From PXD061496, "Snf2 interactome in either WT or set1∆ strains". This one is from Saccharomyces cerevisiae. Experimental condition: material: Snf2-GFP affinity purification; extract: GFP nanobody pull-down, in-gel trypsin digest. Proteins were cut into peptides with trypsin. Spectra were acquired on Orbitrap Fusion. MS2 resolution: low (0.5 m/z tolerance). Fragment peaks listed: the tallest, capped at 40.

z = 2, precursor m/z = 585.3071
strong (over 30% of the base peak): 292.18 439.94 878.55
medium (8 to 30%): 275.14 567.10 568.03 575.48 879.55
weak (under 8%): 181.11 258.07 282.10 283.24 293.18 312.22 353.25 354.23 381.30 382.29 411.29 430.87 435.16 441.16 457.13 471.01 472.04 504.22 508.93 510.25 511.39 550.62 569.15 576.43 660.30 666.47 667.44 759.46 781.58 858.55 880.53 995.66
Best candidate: YQPDGVVVHR
Probability: 99%
Alternatives: none
Modified residues: none
Elemental formula: C52H80N16O15
Intensity explained: 70%
Bond coverage: 5 of 9
From protein: Transcription regulatory protein SNF6 (SNF6, P18888)
Residues: 199-208
Organism: Saccharomyces cerevisiae
Precursor neutral mass: 1168.600 Da
Explained peaks: [(312.22, "y2+"), (411.29, "y3+"), (510.25, "y4+"), (666.47, "y6+"), (878.55, "y8+"), (439.94, "y8++"), (292.18, "b2+"), (504.22, "b4+"), (660.30, "b6+"), (275.14, "b2-NH3+"), (511.39, "y4+ iso1"), (667.44, "y6+ iso1"), (879.55, "y8+ iso1")]